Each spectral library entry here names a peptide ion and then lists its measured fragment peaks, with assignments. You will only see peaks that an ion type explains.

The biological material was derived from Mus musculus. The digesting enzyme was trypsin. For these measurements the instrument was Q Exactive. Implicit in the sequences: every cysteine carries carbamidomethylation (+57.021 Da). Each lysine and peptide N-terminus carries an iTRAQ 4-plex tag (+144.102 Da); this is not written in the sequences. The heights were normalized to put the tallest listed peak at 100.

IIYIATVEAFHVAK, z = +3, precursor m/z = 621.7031
m/z 102.06, intensità 3 (E immonium); m/z 110.07, intensità 38 (H immonium); m/z 120.08, intensità 20 (F immonium)
m/z 136.08, intensità 15 (Y immonium); m/z 145.11, intensità 26 (cleaved tag); m/z 173.09, intensità 3 (int AT)
m/z 173.13, intensità 5 (int TV-CO); m/z 201.12, intensità 6 (int TV); m/z 209.14, intensità 11 (int HV-CO)
m/z 229.12, intensità 5 (int VE); m/z 230.20, intensità 8 (a1); m/z 237.13, intensità 9 (int HV)
m/z 249.16, intensità 18 (int IY-CO); m/z 257.14, intensità 3 (int FH-CO); m/z 258.19, intensità 22 (b1)
m/z 268.17, intensità 4 (int IAT-H2O); m/z 277.15, intensità 16 (int IY); m/z 285.14, intensità 9 (int FH)
m/z 286.18, intensità 3 (int IAT); m/z 291.21, intensità 45 (y1); m/z 299.69, intensità 28 (y4^2)
m/z 330.17, intensità 3 (int TVE); m/z 348.19, intensità 3 (int YIA); m/z 356.17, intensità 7 (int AFH)
m/z 362.25, intensità 100 (y2); m/z 371.28, intensità 22 (b2); m/z 373.23, intensità 4 (y5^2)
m/z 384.20, intensità 5 (int FHV); m/z 390.24, intensità 7 (int IYI); m/z 401.21, intensità 3 (int ATVE)
m/z 408.75, intensità 4 (y6^2); m/z 455.24, intensità 4 (int AFHV); m/z 461.32, intensità 64 (y3)
m/z 464.26, intensità 4 (y7-H2O^2); m/z 473.27, intensità 3 (y7^2); m/z 485.21, intensità 4 (int EAFH)
m/z 506.35, intensità 13 (a3); m/z 534.34, intensità 53 (b3); m/z 573.32, intensità 5 (y9^2)
m/z 598.38, intensità 35 (y4); m/z 608.84, intensità 4 (y10^2); m/z 619.43, intensità 4 (a4)
m/z 647.43, intensità 32 (b4); m/z 718.47, intensità 28 (b5); m/z 745.45, intensità 16 (y5)
m/z 801.50, intensità 34 (b6-H2O); m/z 816.49, intensità 12 (y6); m/z 819.51, intensità 15 (b6)
m/z 900.57, intensità 9 (b7-H2O); m/z 927.52, intensità 3 (y7-H2O); m/z 945.53, intensità 13 (y7)
m/z 1044.60, intensità 6 (y8); m/z 1047.62, intensità 5 (b8); m/z 1145.65, intensità 6 (y9)
m/z 1216.68, intensità 8 (y10)
Confidence in the match: 0.99

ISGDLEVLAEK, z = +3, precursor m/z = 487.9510
m/z 102.06, intensità 12 (E immonium); m/z 145.11, intensità 38 (cleaved tag); m/z 230.20, intensità 8 (a1)
m/z 258.19, intensità 15 (b1); m/z 291.21, intensità 80 (y1); m/z 345.22, intensità 4 (b2)
m/z 402.25, intensità 26 (b3); m/z 420.26, intensità 44 (y2); m/z 491.30, intensità 74 (y3)
m/z 517.27, intensità 78 (b4); m/z 604.38, intensità 29 (y4); m/z 630.36, intensità 38 (b5)
m/z 703.45, intensità 6 (y5); m/z 731.41, intensità 12 (a6); m/z 759.40, intensità 100 (b6)
m/z 858.47, intensità 20 (b7)
Confidence in the match: 0.99

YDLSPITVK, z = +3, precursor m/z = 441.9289
m/z 136.08, intensità 15 (Y immonium); m/z 145.11, intensità 16 (cleaved tag); m/z 173.13, intensità 18 (int LS-CO)
m/z 183.11, intensità 2 (int LS-H2O); m/z 183.15, intensità 21 (int PI-CO); m/z 185.09, intensità 2 (int SP)
m/z 197.13, intensità 3 (int IT-H2O); m/z 201.12, intensità 3 (int LS); m/z 211.14, intensità 6 (int PI)
m/z 215.14, intensità 2 (int IT); m/z 280.18, intensità 2 (a1); m/z 291.21, intensità 100 (y1)
m/z 294.18, intensità 2 (int PIT-H2O); m/z 301.20, intensità 2 (y7^3); m/z 308.17, intensità 11 (b1)
m/z 312.19, intensità 2 (int PIT); m/z 342.23, intensità 2 (y5-H2O^2); m/z 390.28, intensità 37 (y2)
m/z 423.20, intensità 59 (b2); m/z 473.32, intensità 4 (y3-H2O); m/z 491.33, intensità 67 (y3)
m/z 508.29, intensità 9 (a3); m/z 536.28, intensità 28 (b3); m/z 586.41, intensità 3 (y4-H2O)
m/z 595.32, intensità 8 (a4); m/z 604.41, intensità 9 (y4); m/z 605.30, intensità 93 (b4-H2O)
m/z 623.32, intensità 45 (b4); m/z 701.47, intensità 3 (y5); m/z 720.37, intensità 2 (b5)
Confidence in the match: 0.99

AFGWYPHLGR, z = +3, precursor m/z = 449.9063
m/z 110.07, intensità 44 (H immonium); m/z 112.09, intensità 4 (R-NH3 immonium); m/z 120.08, intensità 49 (F immonium)
m/z 136.08, intensità 100 (Y immonium); m/z 145.11, intensità 20 (cleaved tag); m/z 158.09, intensità 14 (y1-NH3)
m/z 159.09, intensità 41 (W immonium); m/z 175.12, intensità 53 (y1); m/z 188.15, intensità 10 (a1)
m/z 207.12, intensità 8 (int PH-CO); m/z 215.11, intensità 7 (y2-NH3); m/z 216.15, intensità 21 (b1)
m/z 223.16, intensità 11 (int HL-CO); m/z 232.14, intensità 15 (y2); m/z 235.12, intensità 42 (int PH)
m/z 241.65, intensità 30 (y4^2); m/z 251.15, intensità 17 (int HL); m/z 290.17, intensità 12 (y5^2)
m/z 328.20, intensità 6 (y3-NH3); m/z 345.22, intensità 41 (y3); m/z 348.20, intensità 5 (int PHL)
m/z 363.21, intensità 10 (b2); m/z 420.24, intensità 64 (b3); m/z 465.26, intensità 7 (y4-NH3)
m/z 482.28, intensità 43 (y4); m/z 578.32, intensità 44 (a4); m/z 579.34, intensità 73 (y5)
m/z 606.32, intensità 16 (b4); m/z 742.40, intensità 7 (y6); m/z 769.38, intensità 6 (b5)
m/z 985.50, intensità 3 (y8)
Confidence in the match: 0.99